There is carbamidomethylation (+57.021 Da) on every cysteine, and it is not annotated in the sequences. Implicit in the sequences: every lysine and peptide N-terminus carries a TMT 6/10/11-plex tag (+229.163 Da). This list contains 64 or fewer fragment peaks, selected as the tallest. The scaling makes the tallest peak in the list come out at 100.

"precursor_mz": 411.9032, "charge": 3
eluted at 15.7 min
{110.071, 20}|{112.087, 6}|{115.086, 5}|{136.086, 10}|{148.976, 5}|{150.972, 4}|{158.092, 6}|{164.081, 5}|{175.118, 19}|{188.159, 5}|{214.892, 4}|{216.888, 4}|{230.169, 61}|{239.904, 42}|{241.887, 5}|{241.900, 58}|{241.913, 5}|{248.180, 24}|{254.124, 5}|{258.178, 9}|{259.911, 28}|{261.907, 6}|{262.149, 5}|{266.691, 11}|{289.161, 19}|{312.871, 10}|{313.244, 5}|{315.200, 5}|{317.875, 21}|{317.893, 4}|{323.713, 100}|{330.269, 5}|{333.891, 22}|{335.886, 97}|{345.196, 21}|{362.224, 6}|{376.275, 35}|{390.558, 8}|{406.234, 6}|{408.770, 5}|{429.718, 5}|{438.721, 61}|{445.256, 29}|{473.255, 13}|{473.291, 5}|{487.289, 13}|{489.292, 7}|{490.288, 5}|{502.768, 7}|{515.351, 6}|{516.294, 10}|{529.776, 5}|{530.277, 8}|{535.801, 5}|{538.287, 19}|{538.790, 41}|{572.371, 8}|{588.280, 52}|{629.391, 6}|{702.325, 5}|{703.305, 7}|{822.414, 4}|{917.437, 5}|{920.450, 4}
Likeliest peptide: DQDGGRK - very strong, 98%
Mods: only the fixed ones | Error: -0.1 ppm | Share of listed intensity explained: 35% | Cleavages seen: 5 of 6 | Measured neutral mass: 1232.688 Da
Annotation: y1+ (376.275) | y2++ (266.691) | y4++ (323.713) | y6++ (445.256) | b1+ (345.196) | b2+ (473.255) | b3+ (588.280) | b5+ (702.325) | b6++ (429.718) | y2-NH3+ (515.351) | y2-NH3++ (258.178) | y3-NH3+ (572.371) | y4-NH3+ (629.391) | y4-NH3++ (315.200) | imm R-NH3 (112.087) | intact tag (230.169)

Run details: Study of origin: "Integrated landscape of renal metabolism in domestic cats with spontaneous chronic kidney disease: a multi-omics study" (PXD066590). Sampled organism(s): Felis catus. The sample: material: kidney cortex. Digested with trypsin. The experiment used Orbitrap Fusion Lumos as its mass spectrometer.